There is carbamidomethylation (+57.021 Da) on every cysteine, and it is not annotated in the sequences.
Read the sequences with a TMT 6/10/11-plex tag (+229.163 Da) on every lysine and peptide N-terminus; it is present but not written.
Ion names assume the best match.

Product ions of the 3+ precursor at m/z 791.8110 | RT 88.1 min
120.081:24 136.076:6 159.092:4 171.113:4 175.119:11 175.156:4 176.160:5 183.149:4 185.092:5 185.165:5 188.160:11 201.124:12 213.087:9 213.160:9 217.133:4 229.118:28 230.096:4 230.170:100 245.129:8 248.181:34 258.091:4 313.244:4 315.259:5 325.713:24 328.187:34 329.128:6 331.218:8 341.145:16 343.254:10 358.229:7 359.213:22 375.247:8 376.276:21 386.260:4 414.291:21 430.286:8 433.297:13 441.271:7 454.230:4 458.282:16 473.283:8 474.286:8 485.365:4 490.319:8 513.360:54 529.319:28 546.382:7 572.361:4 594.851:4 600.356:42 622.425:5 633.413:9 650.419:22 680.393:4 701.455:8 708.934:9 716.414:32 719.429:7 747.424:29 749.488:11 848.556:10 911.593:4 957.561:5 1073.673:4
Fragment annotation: y1 +K 376.276, y2 +N 490.319, y4 +PE 716.414, y5 +K 1073.673, y8^2 +PFV 708.934, b1 +E 359.213, b2 +V 458.282, b3 +A 529.319, b4 +A 600.356, b5 +F 747.424, b7 +PL 957.561, a1 331.218, a2 430.286, a4 572.361, a5 719.429, internal-PEN 341.145, internal-PFVK 701.455, internal-PLPFVK 911.593, Imm-F 120.081, intact tag 230.170
Top hit: EVAAFPLPFVKPENK (confident)
Modifications: only the fixed ones
Chemical formula: C105[13C]12H184N21[15N]3O27
Matched intensity: 46%
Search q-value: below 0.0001
Protein's organism: Mus musculus
Measured neutral mass: 2372.411 Da
Residues the ladder does not order: P6-L7, P8-V10, P12-E13

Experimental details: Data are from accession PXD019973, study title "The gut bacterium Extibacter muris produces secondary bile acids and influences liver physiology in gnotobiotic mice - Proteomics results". Source organism: Mus musculus. Sample conditions: material: liver. Peptides were produced with trypsin as the protease. The mass spectrometer used for acquisition was Q Exactive HF.